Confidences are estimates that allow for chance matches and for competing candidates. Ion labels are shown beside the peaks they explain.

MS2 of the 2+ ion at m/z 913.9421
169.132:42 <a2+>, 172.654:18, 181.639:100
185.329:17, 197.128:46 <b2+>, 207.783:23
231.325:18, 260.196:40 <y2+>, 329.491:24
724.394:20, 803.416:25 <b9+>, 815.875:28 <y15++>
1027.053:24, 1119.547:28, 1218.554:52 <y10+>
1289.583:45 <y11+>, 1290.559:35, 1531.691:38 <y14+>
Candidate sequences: {"PVVGNAAGHSNDWFDLK": "90%"}
Modifications: none
Molecular formula: C82H119N23O25
Precursor error: -2.8 ppm
Backbone bonds with an ion: 6 of 16
Taxon: Saccharomyces cerevisiae
Specificity: one end was not made by the enzyme
Order not shown by the fragments: P1-V2, G4-A6, G8-H9, S10-D15, L16-K17

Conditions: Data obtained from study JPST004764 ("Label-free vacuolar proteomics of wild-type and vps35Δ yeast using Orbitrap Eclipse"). Organism: Saccharomyces cerevisiae. The study asks which proteins, especially retromer cargoes, accumulate in the vacuole when the retromer subunit Vps35 is missing. Vacuoles were isolated from wild-type and vps35 deletion budding yeast grown to stationary phase and compared by label-free proteomics. Experimental condition: strain: BY4741; material: isolated vacuoles; genotype: wild type; time: stationary phase. The peptides result from digestion with trypsin. Fragment spectra were generated by HCD and measured on Orbitrap Eclipse.